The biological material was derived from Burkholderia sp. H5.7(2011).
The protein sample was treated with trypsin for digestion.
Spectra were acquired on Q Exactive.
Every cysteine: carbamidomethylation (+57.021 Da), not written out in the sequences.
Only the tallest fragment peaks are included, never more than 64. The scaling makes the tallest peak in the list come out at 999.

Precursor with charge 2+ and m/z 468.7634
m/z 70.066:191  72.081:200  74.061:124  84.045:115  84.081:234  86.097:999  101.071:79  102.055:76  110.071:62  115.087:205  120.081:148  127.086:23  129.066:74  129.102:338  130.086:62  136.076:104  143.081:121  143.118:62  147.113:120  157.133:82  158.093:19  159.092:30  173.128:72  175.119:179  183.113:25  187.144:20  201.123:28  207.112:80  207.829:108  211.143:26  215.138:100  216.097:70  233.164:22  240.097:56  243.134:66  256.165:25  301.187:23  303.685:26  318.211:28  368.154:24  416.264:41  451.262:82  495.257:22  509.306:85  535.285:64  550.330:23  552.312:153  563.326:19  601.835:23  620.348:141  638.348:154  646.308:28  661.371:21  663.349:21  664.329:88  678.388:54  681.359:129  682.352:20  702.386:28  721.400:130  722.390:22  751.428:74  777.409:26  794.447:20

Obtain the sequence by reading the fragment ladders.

Precursor (2+) at m/z 468.7634: neutral mass 935.512 Da.

y ladder as read from the C-terminus, with water plus a proton (19.018) as the base:
y1 147.113: +128.095 = K
y2 318.211: +171.098 = K(+43.01)
y4 552.312: +234.101 = tentatively A + Y, or F + S, or H + P, order unknown
y5 681.359: +129.047 = E
y6 794.447: +113.088 = L/I
The whole peptide (MH+) lies 142.07 above the last y ion, matching possibly A + A

b series, read from the N-terminus, starting from a proton (1.007):
b2 143.081: +142.074 = possibly A + A
b3 256.165: +113.084 = L/I

These steps get as far as {142.074}LE{234.101}K(carb)K, leaving the gaps open. L stands for leucine or isoleucine, which have the same mass.

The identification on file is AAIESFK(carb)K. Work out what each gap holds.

Gap 142.074 -> AA (142.074)
Gap 234.101 -> SF (234.100)
Calculated mass 935.508 Da; observed 935.512 Da.

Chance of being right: 0.90
Fragment ions:
- 84.045: E-H2O immonium
- 84.081: K-NH3 immonium
- 86.097: L/I immonium
- 102.055: E immonium
- 115.087: a2
- 120.081: F immonium
- 129.102: y1-H2O
- 130.086: y1-NH3
- 143.081: b2
- 147.113: y1
- 256.165: b3
- 301.187: y2-NH3
- 318.211: y2
- 535.285: y4-NH3
- 552.312: y4
- 663.349: y5-H2O
- 664.329: y5-NH3
- 681.359: y5
- 777.409: y6-NH3
- 794.447: y6